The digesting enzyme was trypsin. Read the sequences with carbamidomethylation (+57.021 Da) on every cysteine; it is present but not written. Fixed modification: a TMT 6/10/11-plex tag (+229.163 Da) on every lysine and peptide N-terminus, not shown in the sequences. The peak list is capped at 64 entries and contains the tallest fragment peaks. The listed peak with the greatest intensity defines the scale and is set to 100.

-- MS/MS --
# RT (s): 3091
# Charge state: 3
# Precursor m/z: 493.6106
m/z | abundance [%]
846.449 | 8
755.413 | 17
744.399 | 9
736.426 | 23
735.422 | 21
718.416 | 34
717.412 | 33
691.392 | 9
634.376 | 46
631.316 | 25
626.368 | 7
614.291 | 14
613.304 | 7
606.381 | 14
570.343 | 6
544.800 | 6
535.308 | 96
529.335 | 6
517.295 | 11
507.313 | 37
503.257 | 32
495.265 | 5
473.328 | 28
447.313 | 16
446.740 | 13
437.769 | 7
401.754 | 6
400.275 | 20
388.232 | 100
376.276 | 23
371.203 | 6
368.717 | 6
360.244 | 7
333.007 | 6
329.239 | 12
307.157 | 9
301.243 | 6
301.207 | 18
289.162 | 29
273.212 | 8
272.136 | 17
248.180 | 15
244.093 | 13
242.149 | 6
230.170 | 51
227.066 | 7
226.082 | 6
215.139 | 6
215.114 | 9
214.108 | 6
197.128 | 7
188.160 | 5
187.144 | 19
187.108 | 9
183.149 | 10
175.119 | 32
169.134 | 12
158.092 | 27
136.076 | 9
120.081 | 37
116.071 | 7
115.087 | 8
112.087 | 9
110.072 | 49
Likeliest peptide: ASFVTLQDVGGR [high, 99%]
Share of listed intensity explained: 56%
Backbone bonds with an ion: 8 of 11
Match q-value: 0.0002
Measured neutral mass: 1477.810 Da
Order not shown by the fragments: S2-F3, D8-V9
Identified fragments: 535.308 b3; 230.170 tag ion; 634.376 b4; 120.081 immonium F; 507.313 a3; 717.412 b5-H2O; 503.257 y5; 175.119 y1; 289.162 y3; 158.092 y1-NH3; 631.316 y6; 735.422 b5; 187.144 internal TL-CO; 301.207 b1; 272.136 y3-NH3; 614.291 y6-NH3; 606.381 a4; 244.093 internal QD; 517.295 b3-H2O; 307.157 y6-H2O++; 215.114 y2-NH3; 112.087 immonium R-NH3; 744.399 y7; 273.212 a1; 360.244 a2; 197.128 internal TL-H2O; 613.304 y6-H2O; 215.139 internal TL; 371.203 y4-NH3; 242.149 internal LQ